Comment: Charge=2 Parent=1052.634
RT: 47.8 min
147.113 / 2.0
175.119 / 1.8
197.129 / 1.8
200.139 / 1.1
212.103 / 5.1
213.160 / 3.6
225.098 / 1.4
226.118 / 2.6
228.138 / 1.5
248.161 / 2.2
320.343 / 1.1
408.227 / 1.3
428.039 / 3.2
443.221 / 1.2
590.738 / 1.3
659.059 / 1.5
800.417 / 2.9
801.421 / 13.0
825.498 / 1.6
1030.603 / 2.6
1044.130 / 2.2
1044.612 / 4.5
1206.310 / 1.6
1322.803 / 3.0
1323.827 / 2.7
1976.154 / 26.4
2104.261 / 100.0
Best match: VLLEGNRPATGRPVLLGITK
Est. probability: 90%
Modified residues: none
Elemental formula: C94H166N28O26
Theoretical neutral mass: 2103.2528 Da
Bonds covered: 5 of 19
Stretches of unproven order: V1-L2, L3-E4, G5-R7, P8-I18
Assignments: precursor (2104.261) | b2 (213.160) | y13 (1322.803) | y2 (248.161) | precursor-NH3(2+) (1044.130) | y1 (147.113) | y16(2+) (825.498)

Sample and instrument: Proteins were digested with trypsin.